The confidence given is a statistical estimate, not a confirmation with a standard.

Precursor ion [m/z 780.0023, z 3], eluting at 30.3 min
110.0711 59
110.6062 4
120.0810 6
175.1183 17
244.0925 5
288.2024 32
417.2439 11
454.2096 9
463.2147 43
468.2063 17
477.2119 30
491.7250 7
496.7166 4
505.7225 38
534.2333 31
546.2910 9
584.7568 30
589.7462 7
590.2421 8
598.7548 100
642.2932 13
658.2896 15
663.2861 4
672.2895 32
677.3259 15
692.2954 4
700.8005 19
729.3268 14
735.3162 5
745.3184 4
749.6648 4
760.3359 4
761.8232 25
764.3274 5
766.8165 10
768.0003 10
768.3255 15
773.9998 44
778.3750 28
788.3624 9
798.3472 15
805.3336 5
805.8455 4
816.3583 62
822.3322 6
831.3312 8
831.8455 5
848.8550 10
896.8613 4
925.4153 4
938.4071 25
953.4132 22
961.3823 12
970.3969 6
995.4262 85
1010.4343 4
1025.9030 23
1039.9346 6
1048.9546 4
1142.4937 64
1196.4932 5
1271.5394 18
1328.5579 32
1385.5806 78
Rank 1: NQRNESSHGGEFGC[Carbamidomethyl]TMEELR
ID confidence: 99%
Lower-ranked matches: n/a
Modified residues: carbamidomethylation on C14; Explained intensity: 85%; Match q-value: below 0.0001; Observed mass: 2336.985 Da; Residues the ladder does not order: N1-R3, N4-E5
Matched peaks: y1 = 175.1183 | y2 = 288.2024 | y3 = 417.2439 | y4 = 546.2910 | y5 = 677.3259 | y6 = 778.3750 | y7 = 938.4071 | y8 = 995.4262 | y9 = 1142.4937 | y10 = 1271.5394 | y11 = 1328.5579 | y12 = 1385.5806 | y13++ = 761.8232 | y14++ = 805.3336 | y15++ = 848.8550 | y17++ = 970.3969 | b5 = 642.2932 | b6 = 729.3268 | b7 = 816.3583 | b8 = 953.4132 | b8++ = 477.2119 | b9 = 1010.4343 | b9++ = 505.7225 | b10++ = 534.2333 | b11 = 1196.4932 | b11++ = 598.7548 | b12++ = 672.2895 | b13++ = 700.8005 | b15++ = 831.3312 | b16++ = 896.8613 | b17++ = 961.3823 | b18++ = 1025.9030 | y18-NH3++ = 1039.9346 | b7-H2O = 798.3472 | b8-H2O++ = 468.2063 | b9-H2O++ = 496.7166 | b11-H2O++ = 589.7462 | b11-NH3++ = 590.2421 | b12-H2O++ = 663.2861 | b15-H2O++ = 822.3322 | a7 = 788.3624 | a8 = 925.4153 | precursor-H2O+++ = 773.9998 | int. NE = 244.0925 | imm. H = 110.0711 | imm. F = 120.0810

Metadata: Species listed for the study: Homo sapiens and Mus musculus. The study asks what sacsin, the protein lost in the neurodegenerative ataxia ARSACS, does in neurons. Endogenous sacsin was immunoprecipitated from SH-SY5Y cells differentiated into neurons, with SACS knockout cells as the negative control, to find its interactors. Label-free proteomics compared cerebella of 5-month-old Sacs knockout and wild-type mice (3 each, each injected twice). The sample: strain: C57BL/6; material: cerebellum; genotype: wild type; extract: whole tissue lysate (8 M urea); method: Orbitrap Exploris 480. The digestion used trypsin. Peptide fragmentation: HCD.